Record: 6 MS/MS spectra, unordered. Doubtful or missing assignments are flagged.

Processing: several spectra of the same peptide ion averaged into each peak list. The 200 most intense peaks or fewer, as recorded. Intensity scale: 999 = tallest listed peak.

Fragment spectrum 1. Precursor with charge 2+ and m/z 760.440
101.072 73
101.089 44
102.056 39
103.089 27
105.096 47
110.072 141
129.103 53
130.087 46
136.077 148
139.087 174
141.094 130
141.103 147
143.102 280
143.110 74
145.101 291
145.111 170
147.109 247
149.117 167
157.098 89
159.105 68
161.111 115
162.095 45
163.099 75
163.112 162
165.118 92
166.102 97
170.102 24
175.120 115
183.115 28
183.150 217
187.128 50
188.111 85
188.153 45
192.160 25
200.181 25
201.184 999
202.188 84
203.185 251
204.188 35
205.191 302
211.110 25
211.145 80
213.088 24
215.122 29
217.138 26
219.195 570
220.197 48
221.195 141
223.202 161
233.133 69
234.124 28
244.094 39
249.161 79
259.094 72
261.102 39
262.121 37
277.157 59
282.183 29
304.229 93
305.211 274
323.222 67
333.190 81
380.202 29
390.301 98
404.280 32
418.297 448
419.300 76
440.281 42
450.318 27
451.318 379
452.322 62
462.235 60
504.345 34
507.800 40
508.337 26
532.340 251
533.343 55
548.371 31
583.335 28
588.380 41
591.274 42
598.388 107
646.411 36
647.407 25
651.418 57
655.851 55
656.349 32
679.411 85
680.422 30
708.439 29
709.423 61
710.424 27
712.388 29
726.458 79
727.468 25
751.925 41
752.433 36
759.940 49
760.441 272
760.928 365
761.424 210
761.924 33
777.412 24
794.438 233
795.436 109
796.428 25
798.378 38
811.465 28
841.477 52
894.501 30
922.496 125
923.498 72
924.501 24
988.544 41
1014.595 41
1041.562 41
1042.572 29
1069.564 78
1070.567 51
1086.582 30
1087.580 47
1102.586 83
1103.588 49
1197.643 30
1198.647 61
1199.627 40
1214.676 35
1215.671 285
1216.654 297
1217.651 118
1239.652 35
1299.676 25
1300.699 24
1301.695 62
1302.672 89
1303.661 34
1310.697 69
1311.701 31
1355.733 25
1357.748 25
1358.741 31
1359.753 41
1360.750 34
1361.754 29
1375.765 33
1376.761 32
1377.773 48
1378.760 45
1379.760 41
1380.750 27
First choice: (+304.21)-LNFDQFK(+304.21), 99%
Protein match: 4-hydroxy-3-methylbut-2-en-1-yl diphosphate synthase (flavodoxin) (ispG, P62620) | Residues: 171-177
What each peak is: 451.318 (y1), 598.388 (y2), 841.477 (y4), 988.544 (y5), 1102.586 (y6), 418.297 (b1), 532.340 (b2), 679.411 (b3), 794.438 (b4), 922.496 (b5), 1069.564 (b6), 708.439 (y3-H2O), 709.423 (y3-NH3), 777.412 (b4-NH3), 390.301 (a1), 504.345 (a2), 651.418 (a3), 894.501 (a5), 1041.562 (a6), 751.925 (precursor-NH3++), 760.441 (precursor++), 101.072 (Imm-Q), 305.211 (whole tag), 419.300 (b1 isotope), 452.322 (y1 isotope), 533.343 (b2 isotope), 680.422 (b3 isotope), 710.424 (y3-NH3 isotope), 752.433 (precursor-NH3++ isotope), 795.436 (b4 isotope), 796.428 (b4 2nd isotope), 923.498 (b5 isotope), 924.501 (b5 2nd isotope), 1042.572 (a6 isotope), 1070.567 (b6 isotope), 1103.588 (y6 isotope)

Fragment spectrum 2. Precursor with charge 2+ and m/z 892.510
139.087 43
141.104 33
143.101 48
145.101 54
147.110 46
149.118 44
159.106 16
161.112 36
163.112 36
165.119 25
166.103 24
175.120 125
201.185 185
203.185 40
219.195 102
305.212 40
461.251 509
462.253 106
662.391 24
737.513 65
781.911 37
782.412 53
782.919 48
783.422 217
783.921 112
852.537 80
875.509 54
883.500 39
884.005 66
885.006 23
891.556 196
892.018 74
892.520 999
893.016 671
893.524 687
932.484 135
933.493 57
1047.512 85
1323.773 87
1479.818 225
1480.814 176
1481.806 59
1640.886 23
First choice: (+304.21)-K(+304.21)DLTAADGQTR, 90%
Protein match: Chaperedoxin (cnoX, P77395) | Residues: 245-255
What each peak is: 175.120 (y1), 461.251 (y4), 932.484 (y9), 1047.512 (y10), 737.513 (b1), 852.537 (b2), 1323.773 (b7), 662.391 (b7++), 883.500 (precursor-H2O++), 884.005 (precursor-NH3++), 892.520 (precursor++), 305.212 (whole tag), 462.253 (y4 isotope), 893.016 (precursor++ isotope), 893.524 (precursor++ 2nd isotope), 933.493 (y9 isotope)

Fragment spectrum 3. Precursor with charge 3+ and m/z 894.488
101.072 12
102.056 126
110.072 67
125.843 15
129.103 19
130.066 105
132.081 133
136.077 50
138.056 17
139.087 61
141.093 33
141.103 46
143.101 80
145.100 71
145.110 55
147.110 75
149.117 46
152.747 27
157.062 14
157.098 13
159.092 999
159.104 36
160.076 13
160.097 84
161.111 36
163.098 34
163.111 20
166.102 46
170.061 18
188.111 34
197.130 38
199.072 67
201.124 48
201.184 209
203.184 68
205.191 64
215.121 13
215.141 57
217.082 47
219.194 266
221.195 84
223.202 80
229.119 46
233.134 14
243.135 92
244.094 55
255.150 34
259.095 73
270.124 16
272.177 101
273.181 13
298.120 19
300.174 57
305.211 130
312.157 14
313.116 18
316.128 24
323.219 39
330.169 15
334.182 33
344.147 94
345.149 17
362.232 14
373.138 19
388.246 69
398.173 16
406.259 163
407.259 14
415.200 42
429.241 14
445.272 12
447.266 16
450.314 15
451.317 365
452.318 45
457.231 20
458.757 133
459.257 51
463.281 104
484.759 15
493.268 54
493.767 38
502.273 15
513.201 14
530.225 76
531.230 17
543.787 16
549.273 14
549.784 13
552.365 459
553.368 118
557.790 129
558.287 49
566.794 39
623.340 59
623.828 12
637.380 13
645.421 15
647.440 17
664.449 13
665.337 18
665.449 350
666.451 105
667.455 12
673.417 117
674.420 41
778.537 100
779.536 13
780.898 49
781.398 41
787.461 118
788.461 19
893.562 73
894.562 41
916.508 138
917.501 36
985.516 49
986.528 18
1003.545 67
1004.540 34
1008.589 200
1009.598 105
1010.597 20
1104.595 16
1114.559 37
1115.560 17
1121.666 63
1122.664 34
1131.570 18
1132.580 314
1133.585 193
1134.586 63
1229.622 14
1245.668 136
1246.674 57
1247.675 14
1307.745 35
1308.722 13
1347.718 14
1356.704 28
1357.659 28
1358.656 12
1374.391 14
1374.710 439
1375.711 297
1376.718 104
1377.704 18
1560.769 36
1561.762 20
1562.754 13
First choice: (+304.21)-TGPLNESELEWLDDILTK(+304.21), 99%
Protein match: Uncharacterized protein YecA (yecA, P0AD05) | Residues: 3-20
What each peak is: 451.317 (y1), 552.365 (y2), 665.449 (y3), 778.537 (y4), 1008.589 (y6), 1121.666 (y7), 1307.745 (y8), 406.259 (b1), 463.281 (b2), 673.417 (b4), 787.461 (b5), 916.508 (b6), 1003.545 (b7), 1132.580 (b8), 1245.668 (b9), 1374.710 (b10), 1560.769 (b11), 647.440 (y3-H2O), 445.272 (b2-H2O), 985.516 (b7-H2O), 1114.559 (b8-H2O), 1356.704 (b10-H2O), 1357.659 (b10-NH3), 645.421 (a4), 1104.595 (a8), 197.130 (internal-LT-H2O), 199.072 (internal-ES-H2O), 201.124 (internal-LD-CO), 215.141 (internal-LT), 217.082 (internal-ES), 229.119 (internal-LD), 243.135 (internal-EL), 244.094 (internal-NE), 272.177 (internal-WL-CO), 298.120 (internal-EW-H2O), 300.174 (internal-WL), 312.157 (internal-SEL-H2O), 316.128 (internal-EW), 330.169 (internal-SEL), 344.147 (internal-LDD), 415.200 (internal-WLD), 457.231 (internal-LDDI), 530.225 (internal-WLDD), 102.056 (Imm-E), 159.092 (Imm-W), 305.211 (whole tag), 160.097 (Imm-W isotope), 273.181 (internal-WL-CO isotope), 345.149 (internal-LDD isotope), 407.259 (b1 isotope), 452.318 (y1 isotope), 531.230 (internal-WLDD isotope), 553.368 (y2 isotope), 666.451 (y3 isotope), 667.455 (y3 2nd isotope), 674.420 (b4 isotope), 779.536 (y4 isotope), 788.461 (b5 isotope), 917.501 (b6 isotope), 986.528 (b7-H2O isotope), 1004.540 (b7 isotope), 1009.598 (y6 isotope), 1010.597 (y6 2nd isotope), 1115.560 (b8-H2O isotope), 1122.664 (y7 isotope), 1133.585 (b8 isotope), 1134.586 (b8 2nd isotope), 1246.674 (b9 isotope), 1247.675 (b9 2nd isotope), 1358.656 (b10-NH3 isotope), 1375.711 (b10 isotope), 1376.718 (b10 2nd isotope), 1377.704 (b10 3rd isotope), 1561.762 (b11 isotope), 1562.754 (b11 2nd isotope)

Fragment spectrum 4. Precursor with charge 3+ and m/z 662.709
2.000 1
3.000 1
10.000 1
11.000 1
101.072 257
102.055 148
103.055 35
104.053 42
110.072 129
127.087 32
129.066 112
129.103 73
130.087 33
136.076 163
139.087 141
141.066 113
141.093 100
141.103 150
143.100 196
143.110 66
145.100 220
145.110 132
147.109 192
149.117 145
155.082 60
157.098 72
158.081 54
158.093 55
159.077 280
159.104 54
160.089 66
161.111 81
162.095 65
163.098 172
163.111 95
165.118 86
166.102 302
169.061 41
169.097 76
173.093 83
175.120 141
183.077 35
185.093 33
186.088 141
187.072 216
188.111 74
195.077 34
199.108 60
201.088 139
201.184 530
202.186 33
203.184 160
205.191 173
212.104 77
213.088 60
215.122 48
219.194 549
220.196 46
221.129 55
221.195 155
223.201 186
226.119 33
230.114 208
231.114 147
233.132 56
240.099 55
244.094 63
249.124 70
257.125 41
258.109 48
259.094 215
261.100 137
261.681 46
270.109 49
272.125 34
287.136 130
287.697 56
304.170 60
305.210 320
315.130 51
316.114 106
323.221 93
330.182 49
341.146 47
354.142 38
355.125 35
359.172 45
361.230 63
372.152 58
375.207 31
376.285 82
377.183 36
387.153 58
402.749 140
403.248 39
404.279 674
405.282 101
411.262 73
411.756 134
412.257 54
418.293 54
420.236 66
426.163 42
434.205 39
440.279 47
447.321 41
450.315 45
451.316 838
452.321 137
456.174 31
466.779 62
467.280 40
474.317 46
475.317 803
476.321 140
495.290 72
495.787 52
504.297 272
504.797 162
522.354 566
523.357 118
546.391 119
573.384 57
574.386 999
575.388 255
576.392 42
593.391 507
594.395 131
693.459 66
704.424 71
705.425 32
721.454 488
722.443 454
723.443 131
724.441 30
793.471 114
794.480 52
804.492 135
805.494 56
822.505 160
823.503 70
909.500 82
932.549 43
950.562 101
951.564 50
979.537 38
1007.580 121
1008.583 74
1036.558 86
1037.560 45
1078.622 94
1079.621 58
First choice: (+304.21)-VAVFTQGAN(+0.98)AEAAK(+304.21), 99%
Protein match: Large ribosomal subunit protein uL1 (rplA, P0A7L0) | Residues: 75-88
What each peak is: 451.316 (y1), 522.354 (y2), 261.681 (y2++), 593.391 (y3), 793.471 (y5), 979.537 (y7), 1036.558 (y8), 404.279 (b1), 475.317 (b2), 574.386 (b3), 721.454 (b4), 822.505 (b5), 950.562 (b6), 1007.580 (b7), 1078.622 (b8), 575.388 (y3-H2O), 704.424 (y4-H2O), 804.492 (b5-H2O), 932.549 (b6-H2O), 376.285 (a1), 447.321 (a2), 546.391 (a3), 693.459 (a4), 244.094 (internal-GAN(+0.98)), 257.125 (internal-QGA), 258.109 (internal-AN(+0.98)A), 272.125 (internal-AEA), 287.136 (internal-TQG), 315.130 (internal-GAN(+0.98)A), 316.114 (internal-N(+0.98)AE), 359.172 (internal-FTQ-H2O), 372.152 (internal-QGAN(+0.98)), 377.183 (internal-FTQ), 387.153 (internal-AN(+0.98)AE), 434.205 (internal-FTQG), 101.072 (Imm-Q), 102.055 (Imm-E), 305.210 (whole tag), 405.282 (b1 isotope), 452.321 (y1 isotope), 476.321 (b2 isotope), 523.357 (y2 isotope), 576.392 (y3-H2O isotope), 594.395 (y3 isotope), 705.425 (y4-H2O isotope), 794.480 (y5 isotope), 805.494 (b5-H2O isotope), 823.503 (b5 isotope), 951.564 (b6 isotope), 1008.583 (b7 isotope), 1037.560 (y8 isotope), 1079.621 (b8 isotope)

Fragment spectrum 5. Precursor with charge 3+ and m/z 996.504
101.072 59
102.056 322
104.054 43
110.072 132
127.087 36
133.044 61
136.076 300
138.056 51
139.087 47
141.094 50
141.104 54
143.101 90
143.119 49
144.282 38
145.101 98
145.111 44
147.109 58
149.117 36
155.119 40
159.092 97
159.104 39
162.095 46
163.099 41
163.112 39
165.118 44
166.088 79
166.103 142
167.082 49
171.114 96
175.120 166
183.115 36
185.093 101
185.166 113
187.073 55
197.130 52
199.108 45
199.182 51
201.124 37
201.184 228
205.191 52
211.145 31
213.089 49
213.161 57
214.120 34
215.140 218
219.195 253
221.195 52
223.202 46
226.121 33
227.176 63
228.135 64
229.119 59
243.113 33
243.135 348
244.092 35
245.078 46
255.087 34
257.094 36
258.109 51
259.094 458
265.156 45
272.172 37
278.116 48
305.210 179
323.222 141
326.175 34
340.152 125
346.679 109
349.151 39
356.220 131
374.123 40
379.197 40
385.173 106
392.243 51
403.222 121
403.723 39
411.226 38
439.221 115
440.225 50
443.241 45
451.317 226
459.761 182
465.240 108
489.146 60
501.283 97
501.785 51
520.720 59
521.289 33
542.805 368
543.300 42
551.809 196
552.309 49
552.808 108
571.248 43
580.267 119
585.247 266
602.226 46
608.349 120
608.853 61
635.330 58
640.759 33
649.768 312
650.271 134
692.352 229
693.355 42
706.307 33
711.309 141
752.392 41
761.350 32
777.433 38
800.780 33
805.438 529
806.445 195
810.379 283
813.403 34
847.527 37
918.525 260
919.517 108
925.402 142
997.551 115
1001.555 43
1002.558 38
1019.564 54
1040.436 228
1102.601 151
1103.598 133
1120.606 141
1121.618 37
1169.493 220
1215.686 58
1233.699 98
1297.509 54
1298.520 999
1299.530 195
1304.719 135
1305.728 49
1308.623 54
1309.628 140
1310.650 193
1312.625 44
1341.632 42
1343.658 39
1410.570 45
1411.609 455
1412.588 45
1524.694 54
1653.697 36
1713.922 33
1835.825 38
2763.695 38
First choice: (+304.21)-SENGLLTTIAC(+57.02)GPTGEVNYALEGAVF, 90%
Protein match: Glycerol kinase (glpK, P0A6F3) | Residues: 283-308
What each peak is: 166.088 (y1), 265.156 (y2), 392.243 (b1), 521.289 (b2), 635.330 (b3), 692.352 (b4), 805.438 (b5), 918.525 (b6), 1019.564 (b7), 1120.606 (b8), 1233.699 (b9), 1304.719 (b10), 1001.555 (b7-H2O), 1102.601 (b8-H2O), 1215.686 (b9-H2O), 777.433 (a5), 102.056 (Imm-E), 133.044 (Imm-C(cam)), 136.076 (Imm-Y), 305.210 (whole tag), 693.355 (b4 isotope), 806.445 (b5 isotope), 919.517 (b6 isotope), 1002.558 (b7-H2O isotope), 1103.598 (b8-H2O isotope), 1121.618 (b8 isotope), 1305.728 (b10 isotope)

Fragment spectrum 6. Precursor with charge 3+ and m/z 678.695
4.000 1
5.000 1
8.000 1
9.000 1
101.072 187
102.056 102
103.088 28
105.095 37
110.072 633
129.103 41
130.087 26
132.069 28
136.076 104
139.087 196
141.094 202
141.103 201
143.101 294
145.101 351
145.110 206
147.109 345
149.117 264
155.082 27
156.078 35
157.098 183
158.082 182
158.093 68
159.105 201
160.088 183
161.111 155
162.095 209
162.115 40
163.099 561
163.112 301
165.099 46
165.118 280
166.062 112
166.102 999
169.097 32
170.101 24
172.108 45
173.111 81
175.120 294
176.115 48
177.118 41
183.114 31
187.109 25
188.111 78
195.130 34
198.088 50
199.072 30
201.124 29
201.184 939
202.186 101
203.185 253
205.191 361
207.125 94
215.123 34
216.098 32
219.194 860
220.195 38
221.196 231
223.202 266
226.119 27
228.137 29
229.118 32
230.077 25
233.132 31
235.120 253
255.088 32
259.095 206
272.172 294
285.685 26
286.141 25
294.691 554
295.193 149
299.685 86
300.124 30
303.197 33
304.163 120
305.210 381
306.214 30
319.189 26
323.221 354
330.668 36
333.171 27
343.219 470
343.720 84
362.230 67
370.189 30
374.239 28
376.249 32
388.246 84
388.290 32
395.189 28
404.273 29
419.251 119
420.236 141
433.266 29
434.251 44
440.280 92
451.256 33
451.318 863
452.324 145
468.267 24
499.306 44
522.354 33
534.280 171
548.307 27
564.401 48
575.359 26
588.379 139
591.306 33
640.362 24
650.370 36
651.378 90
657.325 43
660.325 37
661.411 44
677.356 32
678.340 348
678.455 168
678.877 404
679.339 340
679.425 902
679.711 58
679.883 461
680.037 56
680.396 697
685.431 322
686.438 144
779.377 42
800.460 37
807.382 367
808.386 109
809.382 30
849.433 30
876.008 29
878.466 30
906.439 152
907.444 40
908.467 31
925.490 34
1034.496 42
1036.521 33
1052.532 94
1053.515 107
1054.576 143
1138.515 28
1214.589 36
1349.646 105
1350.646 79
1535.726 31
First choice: (+304.21)-NN(+0.98)GSEVQSLDPHK(+304.21), 60%; or (+304.21)-N(+0.98)NGSEVQSLDPHK(+304.21), 40%
The peaks do not settle the modification site.
Protein match: Periplasmic oligopeptide-binding protein OppA (oppA, P23843) | Residues: 44-56
What each peak is for the leading candidate: 451.318 (y1), 588.379 (y2), 294.691 (y2++), 685.431 (y3), 343.219 (y3++), 800.460 (y4), 419.251 (b1), 534.280 (b2), 591.306 (b3), 807.382 (b5), 906.439 (b6), 1034.496 (b7), 1349.646 (b10), 660.325 (b4-H2O), 779.377 (a5), 101.072 (Imm-Q), 102.056 (Imm-E), 110.072 (Imm-H), 305.210 (whole tag), 295.193 (y2++ isotope), 306.214 (whole tag isotope), 343.720 (y3++ isotope), 452.324 (y1 isotope), 686.438 (y3 isotope), 808.386 (b5 isotope), 809.382 (b5 2nd isotope), 907.444 (b6 isotope), 1350.646 (b10 isotope)

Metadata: The sample was sourced from Escherichia coli. The technique used to fragment the peptides was HCD.